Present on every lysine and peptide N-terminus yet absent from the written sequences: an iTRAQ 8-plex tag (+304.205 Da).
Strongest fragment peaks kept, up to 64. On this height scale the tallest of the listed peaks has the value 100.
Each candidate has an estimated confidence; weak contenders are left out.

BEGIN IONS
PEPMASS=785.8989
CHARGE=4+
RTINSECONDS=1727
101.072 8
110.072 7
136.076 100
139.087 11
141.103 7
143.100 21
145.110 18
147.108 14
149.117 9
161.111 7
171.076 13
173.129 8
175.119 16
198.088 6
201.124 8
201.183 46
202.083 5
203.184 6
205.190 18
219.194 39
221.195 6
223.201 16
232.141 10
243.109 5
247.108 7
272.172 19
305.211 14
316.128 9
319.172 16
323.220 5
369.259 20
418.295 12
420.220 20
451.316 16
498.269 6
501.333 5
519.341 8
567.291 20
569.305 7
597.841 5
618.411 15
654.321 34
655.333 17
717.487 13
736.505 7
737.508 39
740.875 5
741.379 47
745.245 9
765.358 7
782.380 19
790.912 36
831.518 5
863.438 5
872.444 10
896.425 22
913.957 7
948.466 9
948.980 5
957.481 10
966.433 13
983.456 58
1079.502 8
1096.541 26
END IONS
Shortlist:
* KPMNDDGDVYTSLLSNQSFTSGR - 0.99
Mods: only the fixed ones | Formula: C120[13C]14H214N36[15N]2O46S | Error: -1.3 ppm | Intensity explained: 59% | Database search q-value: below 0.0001 | Protein: Reticulon (A0A3Q1F6M1) | Location: 84-106 | Organism: Acanthochromis polyacanthus | Residues the ladder does not order: P2-D5, D6-D8, T11-L13
Interpreted peaks: 101.072: immonium Q, 136.076: immonium Y, 173.129: int SL-CO, 175.119: y1, 201.124: int SL, 202.083: int SN, 232.141: y2, 243.109: int NQ, 305.211: cleaved tag, 319.172: y3, 369.259: b1++, 420.220: y4, 567.291: y5, 597.841: b5++, 654.321: y6, 737.508: b1, 741.379: b8++, 765.358: y7-NH3, 782.380: y7, 790.912: b9++, 863.438: b10-H2O++, 872.444: b10++, 896.425: y8, 913.957: b11-H2O++, 957.481: b12-H2O++, 966.433: y9-NH3, 983.456: y9, 1079.502: y10-NH3, 1096.541: y10

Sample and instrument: Species sampled: Acanthochromis polyacanthus. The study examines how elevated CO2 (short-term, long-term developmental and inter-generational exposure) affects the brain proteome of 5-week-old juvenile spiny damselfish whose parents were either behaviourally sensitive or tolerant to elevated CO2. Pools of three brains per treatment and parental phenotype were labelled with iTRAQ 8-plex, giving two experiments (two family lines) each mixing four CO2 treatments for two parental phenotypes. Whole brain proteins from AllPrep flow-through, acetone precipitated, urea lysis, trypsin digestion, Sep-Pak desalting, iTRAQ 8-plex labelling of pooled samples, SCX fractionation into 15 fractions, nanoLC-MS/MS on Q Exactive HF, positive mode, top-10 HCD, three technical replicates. Conditions of this sample: material: whole brain; time: juvenile, 5 weeks old; extract: protein, tryptic peptides, SCX fractionated; mixed channels: control and elevated CO2 (short-term, long-term, inter-generational) for sensitive and tolerant parental phenotypes. Proteolysis: trypsin. Instrument of acquisition: Q Exactive HF.